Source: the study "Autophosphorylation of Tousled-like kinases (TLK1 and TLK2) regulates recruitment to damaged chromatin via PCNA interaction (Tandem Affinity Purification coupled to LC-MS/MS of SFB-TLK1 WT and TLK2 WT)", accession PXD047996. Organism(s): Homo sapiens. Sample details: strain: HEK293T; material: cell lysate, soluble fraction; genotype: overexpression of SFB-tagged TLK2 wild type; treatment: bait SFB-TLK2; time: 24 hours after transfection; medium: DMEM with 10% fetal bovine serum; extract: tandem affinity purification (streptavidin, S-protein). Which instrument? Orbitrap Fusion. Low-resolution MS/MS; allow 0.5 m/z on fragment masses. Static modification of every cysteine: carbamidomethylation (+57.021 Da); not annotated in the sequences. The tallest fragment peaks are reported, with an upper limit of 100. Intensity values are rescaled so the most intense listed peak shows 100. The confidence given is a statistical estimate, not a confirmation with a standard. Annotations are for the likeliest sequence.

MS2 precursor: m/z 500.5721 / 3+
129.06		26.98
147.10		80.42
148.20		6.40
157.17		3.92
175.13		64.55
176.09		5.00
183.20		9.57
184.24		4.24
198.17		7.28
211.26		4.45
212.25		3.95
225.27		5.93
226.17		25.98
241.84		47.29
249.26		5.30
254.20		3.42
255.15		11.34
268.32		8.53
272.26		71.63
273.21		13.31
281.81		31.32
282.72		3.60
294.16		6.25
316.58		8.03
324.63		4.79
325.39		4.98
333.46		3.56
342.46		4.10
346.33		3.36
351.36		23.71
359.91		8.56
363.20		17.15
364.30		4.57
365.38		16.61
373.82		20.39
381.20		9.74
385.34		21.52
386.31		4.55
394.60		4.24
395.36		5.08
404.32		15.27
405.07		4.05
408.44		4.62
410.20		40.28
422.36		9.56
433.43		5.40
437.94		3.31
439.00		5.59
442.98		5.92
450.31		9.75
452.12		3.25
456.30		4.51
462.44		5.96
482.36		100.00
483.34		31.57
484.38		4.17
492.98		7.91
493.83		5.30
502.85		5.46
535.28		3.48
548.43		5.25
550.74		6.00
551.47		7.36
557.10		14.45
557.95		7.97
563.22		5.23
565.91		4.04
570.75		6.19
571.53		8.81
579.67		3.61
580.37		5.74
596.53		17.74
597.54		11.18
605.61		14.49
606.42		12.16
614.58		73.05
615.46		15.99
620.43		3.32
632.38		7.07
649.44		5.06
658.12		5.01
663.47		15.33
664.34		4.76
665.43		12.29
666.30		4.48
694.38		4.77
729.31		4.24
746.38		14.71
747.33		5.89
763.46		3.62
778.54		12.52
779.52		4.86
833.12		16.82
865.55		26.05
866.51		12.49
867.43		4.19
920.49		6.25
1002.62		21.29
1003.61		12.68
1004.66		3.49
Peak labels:
272.26  y2 +PR
385.34  y3 +L
482.36  y4 +P
241.84  y4 2+
596.53  y5 +N
763.46  y6 +S[+79.9663]
665.43  y6-H3PO4
746.38  y6-NH3
778.54  y7-H3PO4
865.55  y8-H3PO4
433.43  y8-H3PO4 2+
1002.62  y9-H3PO4
920.49  b9-H3PO4
147.10  a2
175.13  b2 or y1
255.15  y2-NH3 or b3-NH3
410.20  y10 3+ or y11-H3PO4 3+
663.47  b12 2+ or y11 2+
386.31  y3 13C
483.34  y4 13C
666.30  y6-H3PO4 13C
747.33  y6-NH3 13C
779.52  y7-H3PO4 13C
866.51  y8-H3PO4 13C
1003.61  y9-H3PO4 13C
Candidates, best first: {"SSPQHSLS[+79.9663]NPLPR": "85%", "SSPQHS[+79.9663]LSNPLPR": "15%"}
Mods: phosphorylation on S8; Chemical formula: C60H99N20O23P; Mass error: +1.0 ppm; Share of listed intensity explained: 49%; Protein match: Serine/threonine-protein kinase tousled-like 2 (TLK2, Q86UE8)